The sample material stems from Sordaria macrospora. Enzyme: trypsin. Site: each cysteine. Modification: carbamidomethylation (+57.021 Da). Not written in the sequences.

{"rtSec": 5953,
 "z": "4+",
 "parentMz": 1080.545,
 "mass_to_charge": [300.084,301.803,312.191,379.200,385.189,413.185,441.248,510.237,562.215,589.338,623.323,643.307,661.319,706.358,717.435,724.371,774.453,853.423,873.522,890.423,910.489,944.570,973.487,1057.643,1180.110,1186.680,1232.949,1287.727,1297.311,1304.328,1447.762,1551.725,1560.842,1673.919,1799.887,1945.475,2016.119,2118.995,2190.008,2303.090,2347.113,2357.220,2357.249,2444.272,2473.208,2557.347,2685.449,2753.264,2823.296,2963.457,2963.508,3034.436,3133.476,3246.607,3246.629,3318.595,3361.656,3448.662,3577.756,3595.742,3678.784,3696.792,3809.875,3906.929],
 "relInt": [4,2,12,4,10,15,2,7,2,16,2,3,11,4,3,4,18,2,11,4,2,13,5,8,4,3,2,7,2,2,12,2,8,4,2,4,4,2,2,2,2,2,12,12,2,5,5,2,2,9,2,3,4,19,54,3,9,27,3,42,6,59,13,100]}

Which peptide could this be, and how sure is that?
[Gln->pyro-Glu]-QGMLPLTFSDPADYDKLSPEDKVDILCTELAVGKPITMK
Chance of being right: 0.99

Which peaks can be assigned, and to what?
y3	379.20
y5	589.34
y6	717.44
y7	774.45
y8	873.52
y9	944.57
y10	1057.64
y11	1186.68
y12	1287.73
y13	1447.76
y14	1560.84
y15	1673.92
y18	2016.12
y21	2357.25
y22	2444.27
y23	2557.35
y24	2685.45
y26	2963.51
y29	3246.63
y30	3361.66
y31	3448.66
y32	3595.74
y33	3696.79
y33^3	1232.95
y34	3809.88
y35	3906.93
b4	413.19
b5	510.24
b6	623.32
b7	724.37
b28	3133.48
y32-H2O	3577.76
y33-H2O	3678.78
y35-NH3^2	1945.48
b7-H2O	706.36
b8-H2O	853.42
a4	385.19
internal PLT	312.19
internal PADYD	562.22
internal PLTFSD	661.32